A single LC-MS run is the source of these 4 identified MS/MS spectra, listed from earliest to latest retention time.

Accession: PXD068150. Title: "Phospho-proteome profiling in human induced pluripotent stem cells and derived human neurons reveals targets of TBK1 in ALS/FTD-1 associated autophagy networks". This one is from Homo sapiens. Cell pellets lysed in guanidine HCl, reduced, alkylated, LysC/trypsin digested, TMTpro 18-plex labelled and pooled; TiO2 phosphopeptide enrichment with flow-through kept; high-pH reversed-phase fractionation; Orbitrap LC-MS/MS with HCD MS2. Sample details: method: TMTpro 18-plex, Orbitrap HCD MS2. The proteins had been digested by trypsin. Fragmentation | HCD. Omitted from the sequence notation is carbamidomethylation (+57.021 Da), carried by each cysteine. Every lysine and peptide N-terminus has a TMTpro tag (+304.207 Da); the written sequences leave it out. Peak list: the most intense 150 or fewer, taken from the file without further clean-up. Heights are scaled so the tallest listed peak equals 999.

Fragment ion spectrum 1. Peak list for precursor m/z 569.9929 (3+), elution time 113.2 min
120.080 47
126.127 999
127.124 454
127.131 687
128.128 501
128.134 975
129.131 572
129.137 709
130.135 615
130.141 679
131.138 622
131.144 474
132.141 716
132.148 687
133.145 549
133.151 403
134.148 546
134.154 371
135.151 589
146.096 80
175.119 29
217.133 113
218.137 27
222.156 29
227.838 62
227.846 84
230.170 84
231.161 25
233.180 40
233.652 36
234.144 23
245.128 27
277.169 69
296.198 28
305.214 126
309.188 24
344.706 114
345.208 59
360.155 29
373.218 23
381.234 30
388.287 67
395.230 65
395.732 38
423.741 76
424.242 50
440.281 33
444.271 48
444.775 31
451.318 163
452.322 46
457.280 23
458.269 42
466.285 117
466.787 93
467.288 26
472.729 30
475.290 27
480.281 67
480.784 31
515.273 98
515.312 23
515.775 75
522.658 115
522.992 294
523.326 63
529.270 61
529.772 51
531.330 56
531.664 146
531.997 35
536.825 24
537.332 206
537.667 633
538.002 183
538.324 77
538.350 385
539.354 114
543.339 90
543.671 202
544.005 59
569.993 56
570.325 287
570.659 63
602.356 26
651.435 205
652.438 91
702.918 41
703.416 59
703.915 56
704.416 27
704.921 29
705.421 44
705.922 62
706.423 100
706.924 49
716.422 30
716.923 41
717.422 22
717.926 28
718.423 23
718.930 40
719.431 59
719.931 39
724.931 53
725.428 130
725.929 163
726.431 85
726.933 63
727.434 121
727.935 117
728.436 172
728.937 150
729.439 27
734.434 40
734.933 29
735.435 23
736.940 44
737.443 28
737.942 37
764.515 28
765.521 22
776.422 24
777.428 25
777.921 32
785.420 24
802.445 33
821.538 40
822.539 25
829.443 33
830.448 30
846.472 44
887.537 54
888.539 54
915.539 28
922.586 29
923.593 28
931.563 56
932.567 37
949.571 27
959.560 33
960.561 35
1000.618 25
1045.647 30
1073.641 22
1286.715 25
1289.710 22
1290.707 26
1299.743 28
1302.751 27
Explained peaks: y1 = 451.32, y2 = 538.35, y3 = 651.44, y4 = 764.52, y5 = 821.54, y6 = 922.59, b1^2 = 231.16, b6^2 = 472.73, b7^2 = 529.27, b3-NH3 = 602.36, b4-H3PO4^2 = 344.71, b5-H3PO4^2 = 395.23, b6-H3PO4 = 846.47, b6-H3PO4^2 = 423.74, b7-H3PO4 = 959.56, b7-H3PO4^2 = 480.28, b8-H3PO4^2 = 536.83, parent-H3PO4^3 = 537.33, parent^3 = 569.99, intact tag = 305.21, reporter ion = 126.13, reporter ion = 127.12, reporter ion = 127.13, reporter ion = 128.13, reporter ion = 128.13, reporter ion = 129.13, reporter ion = 129.14, reporter ion = 130.14, reporter ion = 130.14, reporter ion = 131.14, reporter ion = 131.14, reporter ion = 132.14, reporter ion = 132.15, reporter ion = 133.15, reporter ion = 133.15, reporter ion = 134.15, reporter ion = 134.15, reporter ion = 135.15, b4-H3PO4^2 13C = 345.21, b5-H3PO4^2 13C = 395.73, b6-H3PO4^2 13C = 424.24, y1 13C = 452.32, b7-H3PO4^2 13C = 480.78, b7^2 13C = 529.77, y2 13C = 539.35, y3 13C = 652.44, y4 13C = 765.52, y5 13C = 822.54, y6 13C = 923.59, b7-H3PO4 13C = 960.56
Proposed peptides:
1. RGTS[Phospho]TGIISK	strong
Modifications: phosphorylation on S4 | Chemical formula: C58[13C]14H129N16[15N]4O24P | Precursor mass error: -0.5 ppm | Organism: Homo sapiens | Neutral mass: 1706.957 Da

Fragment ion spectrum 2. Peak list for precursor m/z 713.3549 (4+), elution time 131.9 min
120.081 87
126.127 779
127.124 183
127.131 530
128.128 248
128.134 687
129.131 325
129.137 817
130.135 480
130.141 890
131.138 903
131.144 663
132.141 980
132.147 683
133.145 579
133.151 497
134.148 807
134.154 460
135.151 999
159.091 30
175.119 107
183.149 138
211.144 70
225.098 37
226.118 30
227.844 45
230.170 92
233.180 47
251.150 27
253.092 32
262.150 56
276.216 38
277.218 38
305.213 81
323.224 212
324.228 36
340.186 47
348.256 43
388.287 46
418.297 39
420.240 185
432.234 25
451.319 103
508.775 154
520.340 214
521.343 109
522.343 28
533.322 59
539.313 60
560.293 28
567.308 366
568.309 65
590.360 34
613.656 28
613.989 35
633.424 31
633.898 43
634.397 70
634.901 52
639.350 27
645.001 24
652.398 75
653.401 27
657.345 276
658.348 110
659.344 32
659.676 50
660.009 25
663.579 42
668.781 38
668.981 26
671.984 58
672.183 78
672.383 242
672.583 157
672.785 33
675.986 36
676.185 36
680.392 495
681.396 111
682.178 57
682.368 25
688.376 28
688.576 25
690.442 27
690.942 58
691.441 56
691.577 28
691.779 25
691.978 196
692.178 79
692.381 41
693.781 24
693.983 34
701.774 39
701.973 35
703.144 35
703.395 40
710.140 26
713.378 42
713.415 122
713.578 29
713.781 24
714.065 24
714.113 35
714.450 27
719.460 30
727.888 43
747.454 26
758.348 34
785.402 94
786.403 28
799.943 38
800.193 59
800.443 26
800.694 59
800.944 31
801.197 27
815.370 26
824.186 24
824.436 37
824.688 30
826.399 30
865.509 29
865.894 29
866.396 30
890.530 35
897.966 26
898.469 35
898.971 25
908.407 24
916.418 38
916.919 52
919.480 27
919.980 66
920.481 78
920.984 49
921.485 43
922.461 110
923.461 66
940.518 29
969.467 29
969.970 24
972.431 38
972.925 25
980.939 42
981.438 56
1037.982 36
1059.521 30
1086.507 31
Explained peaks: y1 = 175.12, y3 = 432.23, y5 = 560.29, y6 = 657.35, y7 = 785.40, y8 = 922.46, y9 = 1059.52, y13^2 = 758.35, y14^2 = 815.37, y15^2 = 865.89, y16^2 = 916.42, y17^2 = 980.94, b1 = 420.24, b2 = 567.31, b3 = 680.39, b5 = 890.53, y17-NH3^2 = 972.43, a2 = 539.31, a3 = 652.40, internal PGA = 226.12, internal LPL = 324.23, internal PLE = 340.19, immonium F = 120.08, immonium W = 159.09, intact tag = 305.21, reporter ion = 126.13, reporter ion = 127.12, reporter ion = 127.13, reporter ion = 128.13, reporter ion = 128.13, reporter ion = 129.13, reporter ion = 129.14, reporter ion = 130.14, reporter ion = 130.14, reporter ion = 131.14, reporter ion = 131.14, reporter ion = 132.14, reporter ion = 132.15, reporter ion = 133.15, reporter ion = 133.15, reporter ion = 134.15, reporter ion = 134.15, reporter ion = 135.15, b2 13C = 568.31, a3 13C = 653.40, y6 13C = 658.35, b3 13C = 681.40, y7 13C = 786.40, y15^2 13C = 866.40, y16^2 13C = 916.92, y8 13C = 923.46, y17-NH3^2 13C = 972.93, y17^2 13C = 981.44
Proposed peptides:
1. DFLPLETTNNNNNHHQPGAWAR	very strong
Modifications: only the fixed ones | Chemical formula: C118[13C]7H185N37[15N]2O38 | Precursor mass error: -0.5 ppm | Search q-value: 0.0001 | Organism: Homo sapiens | Neutral mass: 2849.390 Da

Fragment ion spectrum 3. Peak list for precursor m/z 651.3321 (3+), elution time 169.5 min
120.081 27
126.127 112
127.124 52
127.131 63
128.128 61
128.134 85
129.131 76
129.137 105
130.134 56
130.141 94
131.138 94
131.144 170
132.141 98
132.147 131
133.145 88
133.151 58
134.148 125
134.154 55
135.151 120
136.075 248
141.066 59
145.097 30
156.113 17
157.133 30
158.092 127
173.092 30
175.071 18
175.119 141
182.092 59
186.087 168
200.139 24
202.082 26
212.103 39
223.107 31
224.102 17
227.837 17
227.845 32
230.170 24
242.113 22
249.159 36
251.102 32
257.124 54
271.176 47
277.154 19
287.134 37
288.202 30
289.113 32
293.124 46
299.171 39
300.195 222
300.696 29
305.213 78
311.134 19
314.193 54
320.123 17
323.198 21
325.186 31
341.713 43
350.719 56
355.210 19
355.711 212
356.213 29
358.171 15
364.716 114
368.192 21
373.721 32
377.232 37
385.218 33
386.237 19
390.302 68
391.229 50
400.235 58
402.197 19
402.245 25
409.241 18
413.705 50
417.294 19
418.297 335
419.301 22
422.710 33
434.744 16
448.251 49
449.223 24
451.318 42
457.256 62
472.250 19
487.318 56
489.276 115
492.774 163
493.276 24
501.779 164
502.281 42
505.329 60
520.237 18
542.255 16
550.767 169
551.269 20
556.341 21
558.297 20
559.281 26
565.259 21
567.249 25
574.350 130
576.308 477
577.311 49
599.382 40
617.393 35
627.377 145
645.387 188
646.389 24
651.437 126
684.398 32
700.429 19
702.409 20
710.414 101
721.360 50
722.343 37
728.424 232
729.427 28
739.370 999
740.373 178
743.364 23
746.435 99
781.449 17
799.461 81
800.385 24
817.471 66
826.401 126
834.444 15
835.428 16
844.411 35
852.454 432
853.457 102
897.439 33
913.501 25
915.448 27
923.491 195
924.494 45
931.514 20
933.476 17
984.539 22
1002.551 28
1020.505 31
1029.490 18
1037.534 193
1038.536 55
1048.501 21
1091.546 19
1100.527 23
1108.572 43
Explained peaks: y1 = 175.12, y2 = 288.20, y3 = 402.25, y4 = 489.28, y5 = 576.31, y6 = 739.37, y7 = 852.45, y8 = 923.49, y9 = 1037.53, y10 = 1108.57, b1 = 418.30, b2 = 505.33, b4 = 743.36, b5 = 844.41, b6 = 915.45, b7 = 1029.49, b8 = 1100.53, y1-NH3 = 158.09, y2-NH3 = 271.18, y3-NH3 = 385.22, y4-NH3 = 472.25, y5-H2O = 558.30, y5-NH3 = 559.28, y6-H2O = 721.36, y6-NH3 = 722.34, y7-H2O = 834.44, y7-NH3 = 835.43, y9-NH3 = 1020.51, y10-NH3 = 1091.55, b2-H2O = 487.32, b3-H3PO4 = 574.35, b4-H3PO4 = 645.39, b5-H3PO4 = 746.44, b5-H2O = 826.40, b6-H3PO4 = 817.47, b6-H2O = 897.44, b7-H3PO4 = 931.51, b8-H3PO4 = 1002.55, a1 = 390.30, internal AT-CO = 145.10, internal AT = 173.09, internal SS = 175.07, internal AN = 186.09, internal SN = 202.08, internal YS-CO = 223.11, internal LY-CO = 249.16, internal YS = 251.10, internal ANA = 257.12, internal LY = 277.15, internal TAN = 287.13, internal SSN = 289.11, internal NAL = 299.17, internal ATAN = 358.17, internal SSNL = 402.20, immonium Y = 136.08, intact tag = 305.21, reporter ion = 126.13, reporter ion = 127.12, reporter ion = 127.13, reporter ion = 128.13, reporter ion = 128.13, reporter ion = 129.13, reporter ion = 129.14, reporter ion = 130.13, reporter ion = 130.14, reporter ion = 131.14, reporter ion = 131.14, reporter ion = 132.14, reporter ion = 132.15, reporter ion = 133.15, reporter ion = 133.15, reporter ion = 134.15, reporter ion = 134.15, reporter ion = 135.15, b1 13C = 419.30, y5 13C = 577.31, b4-H3PO4 13C = 646.39, y6 13C = 740.37, y7 13C = 853.46, y8 13C = 924.49, y9 13C = 1038.54
Proposed peptides:
1. LSS[Phospho]ATANALYSSNLR	strong
Modifications: phosphorylation on S3 | Chemical formula: C74[13C]7H136N21[15N]2O30P | Precursor mass error: +0.4 ppm | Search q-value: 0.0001 | Organism: Homo sapiens | Neutral mass: 1950.974 Da

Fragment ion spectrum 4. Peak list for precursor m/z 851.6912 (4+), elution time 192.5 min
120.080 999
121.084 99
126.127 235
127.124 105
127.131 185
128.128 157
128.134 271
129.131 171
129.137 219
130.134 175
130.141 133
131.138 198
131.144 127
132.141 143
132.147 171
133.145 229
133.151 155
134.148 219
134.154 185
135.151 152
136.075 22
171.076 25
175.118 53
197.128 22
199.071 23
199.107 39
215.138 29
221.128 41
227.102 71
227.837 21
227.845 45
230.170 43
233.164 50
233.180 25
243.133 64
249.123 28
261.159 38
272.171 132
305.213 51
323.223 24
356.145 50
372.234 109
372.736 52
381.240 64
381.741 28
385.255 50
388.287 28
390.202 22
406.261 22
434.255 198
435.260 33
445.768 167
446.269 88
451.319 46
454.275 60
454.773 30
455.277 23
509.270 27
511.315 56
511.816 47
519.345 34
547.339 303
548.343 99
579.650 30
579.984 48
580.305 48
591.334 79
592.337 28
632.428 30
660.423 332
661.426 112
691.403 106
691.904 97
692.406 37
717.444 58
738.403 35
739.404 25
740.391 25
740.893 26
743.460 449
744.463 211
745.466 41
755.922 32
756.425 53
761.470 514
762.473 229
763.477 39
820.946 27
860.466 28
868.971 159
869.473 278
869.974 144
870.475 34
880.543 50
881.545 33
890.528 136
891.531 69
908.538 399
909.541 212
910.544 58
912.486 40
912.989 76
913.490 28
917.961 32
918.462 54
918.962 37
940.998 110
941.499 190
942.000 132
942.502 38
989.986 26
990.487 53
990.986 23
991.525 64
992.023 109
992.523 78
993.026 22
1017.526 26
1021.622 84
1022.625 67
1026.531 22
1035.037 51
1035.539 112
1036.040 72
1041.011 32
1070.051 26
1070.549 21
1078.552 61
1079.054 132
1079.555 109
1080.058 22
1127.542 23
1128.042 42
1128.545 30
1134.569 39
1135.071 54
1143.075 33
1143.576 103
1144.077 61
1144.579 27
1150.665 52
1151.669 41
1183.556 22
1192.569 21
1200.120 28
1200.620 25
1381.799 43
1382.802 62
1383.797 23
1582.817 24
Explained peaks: y1 = 175.12, y2 = 272.17, y3 = 385.26, y9^2 = 740.39, y12^2 = 917.96, y14^2 = 989.99, y17^2 = 1127.54, b1 = 434.26, b2 = 547.34, b3 = 660.42, b4 = 761.47, b5 = 908.54, b6 = 1021.62, b7 = 1150.67, y4-H3PO4 = 454.28, y5-H3PO4 = 591.33, y6-H3PO4 = 738.40, y9-H3PO4 = 1381.80, y9-H3PO4^2 = 691.40, y10-H3PO4^2 = 755.92, y12-H3PO4^2 = 868.97, y13-H3PO4^2 = 912.49, y14-H3PO4^2 = 941.00, y15-H3PO4^2 = 991.53, y16-H3PO4^2 = 1035.04, y17-H3PO4^2 = 1078.55, y18-H3PO4^2 = 1143.08, y18-NH3^2 = 1183.56, b4-H2O = 743.46, b5-H2O = 890.53, a1 = 406.26, a2 = 519.35, a3 = 632.43, a5 = 880.54, internal LT-H2O = 197.13, internal PE-CO = 199.11, internal LT = 215.14, internal TF-CO = 221.13, internal PE = 227.10, internal FL-CO = 233.16, internal LE = 243.13, internal TF = 249.12, internal FL = 261.16, internal PEE = 356.15, internal FLE = 390.20, immonium F = 120.08, intact tag = 305.21, reporter ion = 126.13, reporter ion = 127.12, reporter ion = 127.13, reporter ion = 128.13, reporter ion = 128.13, reporter ion = 129.13, reporter ion = 129.14, reporter ion = 130.13, reporter ion = 130.14, reporter ion = 131.14, reporter ion = 131.14, reporter ion = 132.14, reporter ion = 132.15, reporter ion = 133.15, reporter ion = 133.15, reporter ion = 134.15, reporter ion = 134.15, reporter ion = 135.15, immonium F 13C = 121.08, b1 13C = 435.26, y4-H3PO4 13C = 455.28, b2 13C = 548.34, y5-H3PO4 13C = 592.34, b3 13C = 661.43, y9-H3PO4^2 13C = 691.90, y9-H3PO4^2 13C2 = 692.41, y6-H3PO4 13C = 739.40, y9^2 13C = 740.89, b4-H2O 13C = 744.46, b4-H2O 13C2 = 745.47, y10-H3PO4^2 13C = 756.43, b4 13C = 762.47, b4 13C2 = 763.48, y12-H3PO4^2 13C = 869.47, y12-H3PO4^2 13C2 = 869.97, y12-H3PO4^2 13C3 = 870.48, a5 13C = 881.55, b5-H2O 13C = 891.53, b5 13C = 909.54, b5 13C2 = 910.54, y13-H3PO4^2 13C = 912.99, y13-H3PO4^2 13C2 = 913.49, y12^2 13C = 918.46, y12^2 13C2 = 918.96, y14-H3PO4^2 13C = 941.50, y14-H3PO4^2 13C2 = 942.00, y14-H3PO4^2 13C3 = 942.50, y14^2 13C = 990.49, y14^2 13C2 = 990.99, y15-H3PO4^2 13C = 992.02, y15-H3PO4^2 13C2 = 992.52, y15-H3PO4^2 13C3 = 993.03, b6 13C = 1022.63, y16-H3PO4^2 13C = 1035.54, y16-H3PO4^2 13C2 = 1036.04, y17-H3PO4^2 13C = 1079.05, y17-H3PO4^2 13C2 = 1079.56, y17-H3PO4^2 13C3 = 1080.06, y17^2 13C = 1128.04, y17^2 13C2 = 1128.55, b7 13C = 1151.67, y9-H3PO4 13C = 1382.80, y9-H3PO4 13C2 = 1383.80
Proposed peptides:
1. ELLTFLESSTGSPEEPNKFHS[Phospho]LPR	very strong
Modifications: phosphorylation on S21 | Chemical formula: C137[13C]14H238N33[15N]4O49P | Precursor mass error: -0.0 ppm | Organism: Homo sapiens | Neutral mass: 3402.736 Da